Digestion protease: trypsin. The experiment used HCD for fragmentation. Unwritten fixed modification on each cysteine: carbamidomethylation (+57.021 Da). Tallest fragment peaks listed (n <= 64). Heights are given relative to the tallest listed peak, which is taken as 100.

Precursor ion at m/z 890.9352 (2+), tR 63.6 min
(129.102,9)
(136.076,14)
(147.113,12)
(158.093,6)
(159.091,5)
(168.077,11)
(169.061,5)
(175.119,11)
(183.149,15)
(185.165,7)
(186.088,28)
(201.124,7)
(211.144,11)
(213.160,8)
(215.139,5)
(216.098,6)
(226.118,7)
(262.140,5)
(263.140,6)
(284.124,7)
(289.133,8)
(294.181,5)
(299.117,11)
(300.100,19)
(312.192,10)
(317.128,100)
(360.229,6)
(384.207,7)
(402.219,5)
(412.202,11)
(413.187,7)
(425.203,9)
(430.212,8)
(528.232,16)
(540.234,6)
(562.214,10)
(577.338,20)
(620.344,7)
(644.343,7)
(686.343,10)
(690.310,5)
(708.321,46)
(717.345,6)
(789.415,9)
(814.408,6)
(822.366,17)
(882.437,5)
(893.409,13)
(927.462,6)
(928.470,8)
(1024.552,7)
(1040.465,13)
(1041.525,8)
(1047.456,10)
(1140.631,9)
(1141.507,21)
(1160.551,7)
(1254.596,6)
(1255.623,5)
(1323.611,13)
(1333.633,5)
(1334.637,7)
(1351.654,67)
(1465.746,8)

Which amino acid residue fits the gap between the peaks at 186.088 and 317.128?
Gap 131.040: methionine (M), residue mass 131.040.

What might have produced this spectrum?
QGMLPLTFANPADYDK
Estimated confidence: confident

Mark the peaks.
129.102 is y1-H2O, 136.076 is immonium Y, 147.113 is y1, 158.093 is a2, 168.077 is b2-H2O, 169.061 is b2-NH3, 183.149 is internal LP-CO, 186.088 is b2, 211.144 is internal LP, 215.139 is internal LT, 262.140 is y2, 284.124 is internal PAD, 289.133 is a3, 294.181 is internal PLT-H2O, 299.117 is b3-H2O, 300.100 is b3-NH3, 312.192 is internal PLT, 317.128 is b3, 402.219 is a4, 412.202 is b4-H2O, 413.187 is b4-NH3, 425.203 is y3, 430.212 is b4, 540.234 is y4, 562.214 is internal PADYD, 644.343 is internal PLTFAN, 690.310 is y6-H2O, 708.321 is y6, 822.366 is y7, 893.409 is y8, 1040.465 is y9, 1141.507 is y10, 1254.596 is y11, 1333.633 is y12-H2O, 1334.637 is y12-NH3, 1351.654 is y12

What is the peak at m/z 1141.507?
What appears at m/z 1141.507 is y10, namely the last 10 residues (TFANPADYDK), charge 1+.

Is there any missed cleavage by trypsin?
Missed cleavages: none.

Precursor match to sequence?
The calculated m/z is 890.9324, so the error is +3.2 ppm.